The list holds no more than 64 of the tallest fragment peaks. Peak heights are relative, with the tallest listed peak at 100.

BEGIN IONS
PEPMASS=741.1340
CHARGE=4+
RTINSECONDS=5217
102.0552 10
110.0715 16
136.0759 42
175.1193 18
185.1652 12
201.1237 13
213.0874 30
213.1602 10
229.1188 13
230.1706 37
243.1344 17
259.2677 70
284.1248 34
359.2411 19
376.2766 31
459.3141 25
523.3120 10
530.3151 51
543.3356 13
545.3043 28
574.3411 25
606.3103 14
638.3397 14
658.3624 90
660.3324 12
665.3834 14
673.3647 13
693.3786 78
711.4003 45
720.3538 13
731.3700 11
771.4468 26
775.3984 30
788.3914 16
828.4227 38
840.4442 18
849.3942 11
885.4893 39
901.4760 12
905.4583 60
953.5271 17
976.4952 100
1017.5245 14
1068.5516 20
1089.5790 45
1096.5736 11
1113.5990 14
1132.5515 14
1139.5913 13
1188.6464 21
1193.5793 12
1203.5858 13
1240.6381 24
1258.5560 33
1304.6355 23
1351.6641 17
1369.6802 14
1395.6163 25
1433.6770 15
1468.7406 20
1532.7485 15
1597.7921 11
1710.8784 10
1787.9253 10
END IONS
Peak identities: {"175.1193": "y1", "359.2411": "y3", "545.3043": "y5", "660.3324": "y6", "731.3700": "y7", "828.4227": "y8", "1258.5560": "y12", "1395.6163": "y13", "543.3356": "b3", "658.3624": "b4", "771.4468": "b5", "885.4893": "b6", "1113.5990": "b8", "1096.5736": "b8-NH3", "284.1248": "internal PAD", "102.0552": "E immonium", "110.0715": "H immonium", "230.1706": "whole tag"}
Peptide: [TMT6plex]-IAEDLNLDVIQLHGDEEPADADALR
Estimated probability: 90%
Chemical formula: C124[13C]4H206N33[15N]O46 | Precursor error: +4.7 ppm | Bond coverage: 13 of 24 | Source protein: N-(5'-phosphoribosyl)anthranilate isomerase (trpF, A3F3G6) | Protein positions: 72-96 | Species: Bacillus subtilis | Order not fixed by the main ion series: I1-E3, L7-D8, V9-L12, G14-E17, A21-D22, A23-L24
Likely interfering peptide: [TMT6plex]-DFNNEQNYSDQIAYEIDQEIQR/4 at m/z 741.10, with b3 606.3103, y5 673.3647, b4 720.3538, y6 788.3914, b5 849.3942, y7 901.4760, y9 1193.5793

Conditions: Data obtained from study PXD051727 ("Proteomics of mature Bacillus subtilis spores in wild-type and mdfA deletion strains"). Organism: Bacillus subtilis PY79. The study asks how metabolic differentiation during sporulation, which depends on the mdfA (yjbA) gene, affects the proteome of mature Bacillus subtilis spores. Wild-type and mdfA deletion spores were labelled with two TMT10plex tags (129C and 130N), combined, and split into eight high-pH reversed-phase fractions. Experimental condition: strain: PY79; material: mature spores; extract: high pH reversed-phase peptide fraction; fraction: 1. Proteolysis: trypsin. Spectrometer: Orbitrap Fusion.